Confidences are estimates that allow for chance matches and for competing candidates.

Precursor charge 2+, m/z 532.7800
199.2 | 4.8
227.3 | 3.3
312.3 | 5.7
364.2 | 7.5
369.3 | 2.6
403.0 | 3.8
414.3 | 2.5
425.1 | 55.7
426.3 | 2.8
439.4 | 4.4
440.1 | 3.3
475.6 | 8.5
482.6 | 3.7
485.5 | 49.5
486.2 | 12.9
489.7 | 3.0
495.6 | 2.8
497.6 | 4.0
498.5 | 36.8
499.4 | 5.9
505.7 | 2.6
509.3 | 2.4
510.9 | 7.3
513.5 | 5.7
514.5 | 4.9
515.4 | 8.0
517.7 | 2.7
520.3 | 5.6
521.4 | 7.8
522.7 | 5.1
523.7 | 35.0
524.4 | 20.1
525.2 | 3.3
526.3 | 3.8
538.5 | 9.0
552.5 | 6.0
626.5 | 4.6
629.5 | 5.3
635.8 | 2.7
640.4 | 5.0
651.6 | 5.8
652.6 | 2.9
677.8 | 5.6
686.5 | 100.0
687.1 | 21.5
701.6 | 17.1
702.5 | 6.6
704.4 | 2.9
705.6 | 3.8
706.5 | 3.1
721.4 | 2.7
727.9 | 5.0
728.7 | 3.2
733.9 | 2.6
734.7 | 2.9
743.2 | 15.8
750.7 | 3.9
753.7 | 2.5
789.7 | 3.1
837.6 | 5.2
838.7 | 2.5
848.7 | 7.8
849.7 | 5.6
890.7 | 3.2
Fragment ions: y2+ at 312.3; y4+ at 538.5; y5+ at 701.6; y6+ at 848.7; b3+ at 364.2; b5+ at 640.4; b7+ at 890.7; y4-NH3+ at 521.4; b2-H2O+ at 199.2; b4-H2O+ at 509.3; y6++ or y3+ at 425.1; precursor-H2O++ at 523.7; y5+ 13C at 702.5
Interpretation: TDFYILHR
How sure: 0.99
Alternative assignments: none close
Chemical formula: C50H73N13O13 | Bond coverage: 6 of 7 | Order not fixed by the main ion series: T1-D2

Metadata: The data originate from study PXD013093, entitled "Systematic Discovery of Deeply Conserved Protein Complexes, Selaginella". The specimen is from Selaginella moellendorffii. Experimental condition: run type: fraction series; material: green tissue; extract: native protein extract, size exclusion chromatography; fraction: SEC fraction 23. For digestion, trypsin was used. The peptides were measured on Orbitrap Fusion Lumos. The fragment scans are low resolution (about ±0.5 m/z).